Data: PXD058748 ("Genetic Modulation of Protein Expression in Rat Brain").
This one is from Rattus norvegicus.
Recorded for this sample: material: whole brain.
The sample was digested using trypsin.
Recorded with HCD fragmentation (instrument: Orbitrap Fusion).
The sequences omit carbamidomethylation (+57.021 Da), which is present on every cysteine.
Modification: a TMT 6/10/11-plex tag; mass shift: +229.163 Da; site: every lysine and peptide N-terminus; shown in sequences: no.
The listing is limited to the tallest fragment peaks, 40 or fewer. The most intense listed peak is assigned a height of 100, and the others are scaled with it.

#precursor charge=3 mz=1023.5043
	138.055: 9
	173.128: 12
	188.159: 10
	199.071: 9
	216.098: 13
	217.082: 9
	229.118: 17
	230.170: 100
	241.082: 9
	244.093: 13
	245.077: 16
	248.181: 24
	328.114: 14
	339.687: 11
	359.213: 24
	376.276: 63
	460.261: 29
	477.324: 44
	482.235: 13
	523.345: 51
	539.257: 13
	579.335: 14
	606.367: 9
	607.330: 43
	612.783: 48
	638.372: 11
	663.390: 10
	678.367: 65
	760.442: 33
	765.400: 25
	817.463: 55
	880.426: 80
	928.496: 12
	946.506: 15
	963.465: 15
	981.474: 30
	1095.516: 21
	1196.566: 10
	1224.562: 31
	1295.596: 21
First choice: ETFASDTNEALASLDEAQEGPGETK (99%)
Molecular formula: C124[13C]8H208N30[15N]2O51
Calculated monoisotopic mass: 3067.4875 Da
Precursor mass error: +1.2 ppm
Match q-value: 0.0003
Residues whose order the peaks leave open: L11-Q18
Annotated peaks: {"199.071": "internal-DT-H2O", "216.098": "internal-TN", "217.082": "internal-DT", "229.118": "internal-LD", "230.170": "whole tag", "244.093": "internal-NE", "245.077": "internal-DE", "359.213": "b1", "376.276": "y1", "460.261": "b2", "477.324": "y2", "579.335": "a3", "606.367": "y3", "607.330": "b3", "663.390": "y4", "678.367": "b4", "760.442": "y5", "765.400": "b5", "817.463": "y6", "880.426": "b6", "928.496": "y7-H2O", "946.506": "y7", "963.465": "b7-H2O", "981.474": "b7", "1095.516": "b8", "1196.566": "a9", "1224.562": "b9", "1295.596": "b10"}